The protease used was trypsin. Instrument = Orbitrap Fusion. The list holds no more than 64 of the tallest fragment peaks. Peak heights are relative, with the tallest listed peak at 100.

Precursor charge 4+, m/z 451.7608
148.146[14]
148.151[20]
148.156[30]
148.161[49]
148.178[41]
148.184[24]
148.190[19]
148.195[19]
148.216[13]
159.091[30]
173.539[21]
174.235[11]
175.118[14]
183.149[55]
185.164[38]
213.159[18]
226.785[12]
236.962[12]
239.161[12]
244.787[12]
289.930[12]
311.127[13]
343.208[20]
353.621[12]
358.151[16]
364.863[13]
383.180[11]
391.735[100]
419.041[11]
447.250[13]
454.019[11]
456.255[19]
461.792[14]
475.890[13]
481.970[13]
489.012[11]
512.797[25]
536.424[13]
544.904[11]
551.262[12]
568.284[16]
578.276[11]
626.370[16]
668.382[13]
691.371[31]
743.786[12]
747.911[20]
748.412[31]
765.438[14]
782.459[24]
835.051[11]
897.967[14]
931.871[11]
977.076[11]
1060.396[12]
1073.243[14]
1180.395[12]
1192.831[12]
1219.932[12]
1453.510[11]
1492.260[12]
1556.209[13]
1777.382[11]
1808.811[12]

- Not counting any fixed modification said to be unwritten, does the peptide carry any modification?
  No reportable modification.

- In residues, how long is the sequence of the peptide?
  A total of 15 residues.

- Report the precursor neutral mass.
  1803.014 Da. Working: subtract the proton mass 1.00728 from the m/z, then multiply by 4.

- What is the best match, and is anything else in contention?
  * VLPIGNWIEPPKRER - 99%

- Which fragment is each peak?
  [(159.091, "W immonium"), (175.118, "y1+"), (185.164, "a2+"), (213.159, "b2+"), (343.208, "y5++"), (358.151, "int(GNW)"), (391.735, "y6++"), (456.255, "y7++"), (512.797, "y8++"), (568.284, "int(PIGNW)"), (668.382, "y5-NH3+"), (691.371, "y11++"), (747.911, "y12++"), (748.412, "y12++ isotope"), (765.438, "y6-NH3+"), (782.459, "y6+")]

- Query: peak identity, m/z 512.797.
  m/z 512.797 is y8++: the last 8 residues (IEPPKRER), charge 2+.